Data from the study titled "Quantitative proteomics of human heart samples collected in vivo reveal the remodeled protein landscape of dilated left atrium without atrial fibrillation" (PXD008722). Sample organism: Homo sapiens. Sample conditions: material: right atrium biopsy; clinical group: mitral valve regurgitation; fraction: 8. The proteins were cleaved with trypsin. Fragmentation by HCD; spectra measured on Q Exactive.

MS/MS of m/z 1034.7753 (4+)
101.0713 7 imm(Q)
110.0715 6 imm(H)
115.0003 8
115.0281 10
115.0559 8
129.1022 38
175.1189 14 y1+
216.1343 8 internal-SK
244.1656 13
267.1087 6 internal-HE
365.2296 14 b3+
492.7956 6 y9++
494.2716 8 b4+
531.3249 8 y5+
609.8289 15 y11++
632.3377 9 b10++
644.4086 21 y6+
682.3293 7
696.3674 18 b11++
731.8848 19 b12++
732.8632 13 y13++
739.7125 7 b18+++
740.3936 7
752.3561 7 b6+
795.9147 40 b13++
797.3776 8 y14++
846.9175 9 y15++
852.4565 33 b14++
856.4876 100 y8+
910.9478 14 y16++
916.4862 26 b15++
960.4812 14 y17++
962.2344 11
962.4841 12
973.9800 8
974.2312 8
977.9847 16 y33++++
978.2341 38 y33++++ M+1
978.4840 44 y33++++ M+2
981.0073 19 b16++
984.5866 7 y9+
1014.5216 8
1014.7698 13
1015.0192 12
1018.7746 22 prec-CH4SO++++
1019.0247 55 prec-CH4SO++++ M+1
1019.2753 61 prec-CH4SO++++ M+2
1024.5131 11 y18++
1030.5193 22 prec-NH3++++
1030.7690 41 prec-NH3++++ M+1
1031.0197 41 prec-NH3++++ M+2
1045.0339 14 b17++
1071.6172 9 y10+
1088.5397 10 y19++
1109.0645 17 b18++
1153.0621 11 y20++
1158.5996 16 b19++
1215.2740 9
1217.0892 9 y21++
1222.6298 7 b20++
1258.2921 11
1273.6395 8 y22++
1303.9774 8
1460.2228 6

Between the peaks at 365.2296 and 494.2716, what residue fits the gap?
The step is 129.0420; glutamate (E) has residue mass 129.0426 and matches it.

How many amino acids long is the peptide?
35 residues long.

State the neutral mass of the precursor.
Result 4135.072 Da; calc: (m/z − 1.00728) × 4.

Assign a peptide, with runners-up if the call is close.
KVHEEEIRELQAQLQEQQVQVEMDM[Oxidation]SKPDLTAALR
Match probability: 90%
Could also be: KVHEEEIRELQAQLQEQQVQVEM[Oxidation]DMSKPDLTAALR, probability 10%
Same sequence; the site is what is uncertain.